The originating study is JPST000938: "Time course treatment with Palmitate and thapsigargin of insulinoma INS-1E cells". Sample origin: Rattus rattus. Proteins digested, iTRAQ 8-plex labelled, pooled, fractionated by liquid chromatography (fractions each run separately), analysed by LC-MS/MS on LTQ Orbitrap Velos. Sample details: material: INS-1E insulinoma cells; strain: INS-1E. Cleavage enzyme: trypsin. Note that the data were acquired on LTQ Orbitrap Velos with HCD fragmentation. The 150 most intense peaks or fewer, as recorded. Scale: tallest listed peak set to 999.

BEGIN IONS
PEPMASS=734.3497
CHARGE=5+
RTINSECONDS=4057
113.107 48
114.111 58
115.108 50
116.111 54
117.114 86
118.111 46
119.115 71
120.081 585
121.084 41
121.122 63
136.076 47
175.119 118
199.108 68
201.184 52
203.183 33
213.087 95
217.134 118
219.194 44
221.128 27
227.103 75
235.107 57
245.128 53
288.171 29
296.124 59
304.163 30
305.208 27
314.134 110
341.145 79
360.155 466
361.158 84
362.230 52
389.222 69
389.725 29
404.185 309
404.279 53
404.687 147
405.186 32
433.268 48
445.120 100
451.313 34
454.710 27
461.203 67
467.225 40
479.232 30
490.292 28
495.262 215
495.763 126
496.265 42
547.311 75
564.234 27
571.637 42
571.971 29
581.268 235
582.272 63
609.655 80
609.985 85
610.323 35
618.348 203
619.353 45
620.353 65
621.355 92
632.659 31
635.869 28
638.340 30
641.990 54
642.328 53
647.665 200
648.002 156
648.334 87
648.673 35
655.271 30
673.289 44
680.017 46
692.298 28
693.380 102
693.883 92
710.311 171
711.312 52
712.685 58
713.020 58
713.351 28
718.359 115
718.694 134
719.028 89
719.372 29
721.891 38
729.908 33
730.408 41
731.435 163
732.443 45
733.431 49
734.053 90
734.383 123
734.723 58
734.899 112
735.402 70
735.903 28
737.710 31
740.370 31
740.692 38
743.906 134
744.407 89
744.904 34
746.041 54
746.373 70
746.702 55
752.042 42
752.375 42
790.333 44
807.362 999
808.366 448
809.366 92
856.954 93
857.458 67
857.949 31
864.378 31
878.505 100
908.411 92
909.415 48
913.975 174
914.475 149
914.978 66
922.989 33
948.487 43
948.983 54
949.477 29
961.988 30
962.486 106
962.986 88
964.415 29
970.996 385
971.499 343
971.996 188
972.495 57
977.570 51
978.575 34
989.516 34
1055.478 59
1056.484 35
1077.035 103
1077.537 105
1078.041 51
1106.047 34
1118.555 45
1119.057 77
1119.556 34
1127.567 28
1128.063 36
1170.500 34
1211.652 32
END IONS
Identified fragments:
  175.12 y1
  304.16 y2
  467.23 y3
  581.27 y4
  710.31 y5
  807.36 y6
  404.19 y6++
  908.41 y7
  454.71 y7++
  1055.48 y8
  1170.50 y9
  864.38 y14++
  362.23 b1
  433.27 b2
  490.29 b3
  547.31 b4
  618.35 b5
  731.44 b6
  878.51 b7
  977.57 b8
  635.87 b10++
  693.38 b11++
  743.91 b12++
  856.95 b14++
  571.64 b14+++
  913.98 b15++
  609.66 b15+++
  971.00 b16++
  647.67 b16+++
  680.02 b17+++
  1077.04 b18++
  718.36 b18+++
  1127.57 b19++
  752.04 b19+++
  564.23 y4-NH3
  692.30 y5-H2O
  790.33 y6-NH3
  961.99 b16-H2O++
  962.49 b16-NH3++
  1118.56 b19-H2O++
  1119.06 b19-NH3++
  199.11 internal TP
  213.09 internal PD
  217.13 internal PF-CO
  227.10 internal PE
  245.13 internal PF
  296.12 internal DTP-H2O
  314.13 internal DTP
  341.15 internal PEN
  360.16 internal PFD
  389.22 internal GALF
  461.20 internal DTPF
  673.29 internal PDTPFD
  136.08 imm Y
  305.21 cleaved tag
  113.11 tag reporter
  114.11 tag reporter
  115.11 tag reporter
  116.11 tag reporter
  117.11 tag reporter
  118.11 tag reporter
  119.12 tag reporter
  121.12 tag reporter
  361.16 internal PFD 13C
  404.69 y6++ 13C
  405.19 y6++ 13C2
  571.97 b14+++ 13C
  582.27 y4 13C
  609.99 b15+++ 13C
  610.32 b15+++ 13C2
  619.35 b5 13C
  648.00 b16+++ 13C
  648.33 b16+++ 13C2
  648.67 b16+++ 13C3
  693.88 b11++ 13C
  711.31 y5 13C
  718.69 b18+++ 13C
  719.03 b18+++ 13C2
  719.37 b18+++ 13C3
  732.44 b6 13C
  744.41 b12++ 13C
  744.90 b12++ 13C2
  752.38 b19+++ 13C
  808.37 y6 13C
  809.37 y6 13C2
  857.46 b14++ 13C
  857.95 b14++ 13C2
  909.42 y7 13C
  914.48 b15++ 13C
  914.98 b15++ 13C2
  962.99 b16-NH3++ 13C
  971.50 b16++ 13C
  972.00 b16++ 13C2
  972.50 b16++ 13C3
  978.58 b8 13C
  1056.48 y8 13C
  1077.54 b18++ 13C
  1078.04 b18++ 13C2
  1119.56 b19-NH3++ 13C
  1128.06 b19++ 13C
First choice: [+304.2054]-GAGGALFVHRDTPENNPDTPFDFTPENYER [very high, 99%]
Modifications: an iTRAQ 8-plex tag on the N-terminus; Elemental formula: C155[13C]7H235N44[15N]O53; Calculated mass: 3666.7282 Da; Intensity explained: 76%; Backbone bonds with an ion: 26 of 29; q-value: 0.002; Source protein: NADH dehydrogenase [ubiquinone] flavoprotein 2, mitochondrial (Ndufv2, P19234); Position in protein: 32-61; Termini: one end was not made by the enzyme